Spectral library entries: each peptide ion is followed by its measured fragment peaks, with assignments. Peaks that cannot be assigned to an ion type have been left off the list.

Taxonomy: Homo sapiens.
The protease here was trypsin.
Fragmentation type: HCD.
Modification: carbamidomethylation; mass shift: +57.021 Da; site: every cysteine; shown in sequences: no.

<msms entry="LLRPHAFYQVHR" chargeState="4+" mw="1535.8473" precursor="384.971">
<mass_to_charge>110.072 120.082 136.076 175.120 191.119 199.181 219.113 292.131 294.168 309.199 312.179 344.717 351.689 380.715 380.965 383.278 411.248 418.253 460.743 475.263 475.598 499.785 504.308 522.280 539.308 563.814 617.393 688.428 702.371 849.441</mass_to_charge>
<y>20 37 40 62 24 25 10 11 15 16 100 17 9 10 10 12 67 21 10 17 23 16 17 20 42 12 20 10 41 12</y>
<assignment>"imm(H)" "imm(F)" "imm(Y)" "y1" "internal-AF-CO" "a2" "internal-AF" "internal-YQ" "y2-H2O" "b5²⁺" "y2" "b6²⁺" "y5²⁺" "p-NH3⁴⁺" "p-NH3⁴⁺ 13C" "b3" "y3" "b7²⁺" "y7²⁺" "y11³⁺" "y11³⁺ 13C" "b8²⁺" "internal-LRPH" "y4-NH3" "y4" "b9²⁺" "b5" "b6" "y5" "y6"</assignment>
</msms>
Reliability: firm, 99%

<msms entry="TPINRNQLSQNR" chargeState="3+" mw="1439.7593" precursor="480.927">
<mass_to_charge>171.110 175.119 183.149 199.107 211.144 412.722 417.221 447.244 474.924 475.254 504.252 508.277 556.780 565.294 617.337 621.837 661.854 670.363 723.389</mass_to_charge>
<y>14 6 14 7 4 4 5 49 4 5 39 5 12 77 12 100 5 53 4</y>
<assignment>"a2" "y1" "internal-PI-CO" "b2" "internal-PI" "b7²⁺" "y3" "y11³⁺" "p-H2O³⁺" "p-NH3³⁺" "y4" "y8²⁺" "y9-NH3²⁺" "y9²⁺" "y5" "y10²⁺" "y11-NH3²⁺" "y11²⁺" "internal-PINRNQ"</assignment>
</msms>
Reliability: firm, 99%

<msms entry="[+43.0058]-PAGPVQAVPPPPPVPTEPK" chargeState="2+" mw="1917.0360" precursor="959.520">
<mass_to_charge>244.165 269.124 325.187 366.176 382.209 391.234 396.224 437.252 465.244 495.290 571.310 578.322 585.342 593.302 664.340 763.406 864.482 961.533 1058.592 1155.639 1254.710 1325.736</mass_to_charge>
<y>3 7 12 4 7 3 5 6 13 4 7 4 6 9 47 2 8 38 16 100 6 2</y>
<assignment>"y2" "b3" "internal-PVQ" "b4" "internal-GPVQ" "internal-VPPP" "internal-PVQA" "a5" "b5" "internal-PVQAV" "y5" "y11²⁺" "internal-PPPPPV" "b6" "b7" "b8" "y8" "y9" "y10" "y11" "y12" "y13"</assignment>
</msms>
Reliability: firm, 99%

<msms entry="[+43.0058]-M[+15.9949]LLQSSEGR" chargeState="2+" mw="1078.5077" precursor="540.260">
<mass_to_charge>158.092 163.054 175.119 191.048 232.140 240.134 304.133 361.182 417.217 448.216 535.246 645.293 646.279 663.304 701.322 759.368 776.386 889.471</mass_to_charge>
<y>2 4 11 75 16 3 51 4 2 15 66 15 34 100 2 3 56 52</y>
<assignment>"y1-NH3" "a1" "y1" "b1" "y2" "b2-CH4SO" "b2" "y3" "b3" "y4" "y5" "y6-H2O" "y6-NH3" "y6" "b6-H2O" "y7-NH3" "y7" "y8"</assignment>
</msms>
Reliability: firm, 99%

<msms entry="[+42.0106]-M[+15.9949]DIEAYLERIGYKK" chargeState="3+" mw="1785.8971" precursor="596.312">
<mass_to_charge>102.055 129.102 130.086 136.075 147.112 162.058 190.053 201.087 201.123 229.118 241.079 275.207 305.079 358.160 620.854 676.371 685.375 799.429 893.519 1006.601 1169.666 1240.701 1369.748</mass_to_charge>
<y>11 48 17 36 24 13 100 9 67 25 10 10 26 15 12 10 26 17 14 19 17 12 8</y>
<assignment>"imm(E)" "y1-H2O" "y1-NH3" "imm(Y)" "y1" "a1" "b1" "internal-EA" "internal-DI-CO" "internal-DI" "b2-CH4SO" "y2" "b2" "internal-DIE" "y10²⁺" "y11-H2O²⁺" "y11²⁺" "y13²⁺" "y7" "y8" "y9" "y10" "y11"</assignment>
</msms>
Reliability: firm, 99%

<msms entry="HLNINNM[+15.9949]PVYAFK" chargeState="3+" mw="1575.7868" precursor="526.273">
<mass_to_charge>110.072 120.081 129.103 130.087 147.114 223.157 251.152 347.184 365.193 431.232 478.280 528.284 592.323 689.336 706.366 724.406 853.409</mass_to_charge>
<y>25 8 9 8 9 9 26 7 8 9 19 18 17 9 37 100 7</y>
<assignment>"imm(H)" "imm(F)" "y1-H2O" "y1-NH3" "y1" "a2" "b2" "b3-H2O" "b3" "internal-PVYA" "b4" "y4" "b5" "b6-NH3" "b6" "y6" "b7"</assignment>
</msms>
Reliability: firm, 99%